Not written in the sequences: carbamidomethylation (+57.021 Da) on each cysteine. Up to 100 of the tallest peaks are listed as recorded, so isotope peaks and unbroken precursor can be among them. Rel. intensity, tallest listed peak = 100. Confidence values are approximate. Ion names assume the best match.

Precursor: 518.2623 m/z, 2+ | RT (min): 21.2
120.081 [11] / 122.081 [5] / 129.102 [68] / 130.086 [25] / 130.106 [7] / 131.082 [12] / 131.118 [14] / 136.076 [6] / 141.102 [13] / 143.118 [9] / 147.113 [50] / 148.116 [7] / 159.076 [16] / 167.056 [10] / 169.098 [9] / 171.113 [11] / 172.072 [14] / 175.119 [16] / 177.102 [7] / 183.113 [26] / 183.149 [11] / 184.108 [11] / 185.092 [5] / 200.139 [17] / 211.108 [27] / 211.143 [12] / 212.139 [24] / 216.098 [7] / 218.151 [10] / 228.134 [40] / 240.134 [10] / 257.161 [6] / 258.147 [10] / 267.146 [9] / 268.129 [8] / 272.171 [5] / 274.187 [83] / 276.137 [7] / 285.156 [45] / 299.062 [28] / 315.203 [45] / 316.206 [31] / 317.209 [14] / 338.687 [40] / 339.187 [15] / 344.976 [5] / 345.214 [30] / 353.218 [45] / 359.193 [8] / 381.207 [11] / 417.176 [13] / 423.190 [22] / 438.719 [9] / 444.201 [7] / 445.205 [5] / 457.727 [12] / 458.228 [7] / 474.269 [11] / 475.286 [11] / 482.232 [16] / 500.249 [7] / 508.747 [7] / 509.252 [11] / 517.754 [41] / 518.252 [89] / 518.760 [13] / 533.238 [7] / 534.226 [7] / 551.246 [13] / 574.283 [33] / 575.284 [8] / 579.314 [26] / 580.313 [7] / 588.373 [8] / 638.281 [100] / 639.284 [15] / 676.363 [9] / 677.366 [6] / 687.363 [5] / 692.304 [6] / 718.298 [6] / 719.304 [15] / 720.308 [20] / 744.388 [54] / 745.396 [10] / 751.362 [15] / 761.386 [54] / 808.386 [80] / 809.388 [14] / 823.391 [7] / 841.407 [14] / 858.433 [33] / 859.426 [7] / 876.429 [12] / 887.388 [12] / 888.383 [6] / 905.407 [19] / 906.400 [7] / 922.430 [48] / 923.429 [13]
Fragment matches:
  147.113 y1 +K
  423.190 y3 +M[Oxidation]E
  551.246 y4 +Q
  638.281 y5 +S
  751.362 y6 +L
  808.386 y7 +G
  922.430 y8 +N
  228.134 b2 +IN
  285.156 b3 +G
  129.102 y1-H2O
  130.086 y1-NH3
  258.147 y2-H2O
  359.193 y3-CH4SO
  533.238 y4-H2O
  534.226 y4-NH3
  574.283 y5-CH4SO
  687.363 y6-CH4SO
  744.388 y7-CH4SO
  858.433 y8-CH4SO
  905.407 y8-NH3
  211.108 b2-NH3
  267.146 b3-H2O
  268.129 b3-NH3
  200.139 a2
  257.161 a3
  509.252 precursor-H2O(2+)
  130.106 y1-H2O 13C
  148.116 y1 13C
  575.284 y5-CH4SO 13C
  639.284 y5 13C
  745.396 y7-CH4SO 13C
  809.388 y7 13C
  923.429 y8 13C
Best candidate: INGLSQM[Oxidation]EK 99%
Modified residues: oxidation on M7; Mass error: +3.3 ppm; Intensity explained: 43%; Observed mass: 1034.510 Da

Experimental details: Sample organism: Marchantia polymorpha. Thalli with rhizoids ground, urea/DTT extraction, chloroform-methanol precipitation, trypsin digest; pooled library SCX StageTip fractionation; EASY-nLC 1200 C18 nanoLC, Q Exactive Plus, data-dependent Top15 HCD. Sample conditions: run type: fraction series; material: thallus with rhizoids; pooled conditions: Tak-1, Tak-2, Mpfer-1, Mpmri-1; extract: strong cation exchange fractionation; fraction: SCX fraction 6. The proteins had been digested by trypsin. These are HCD spectra acquired on Q Exactive Plus.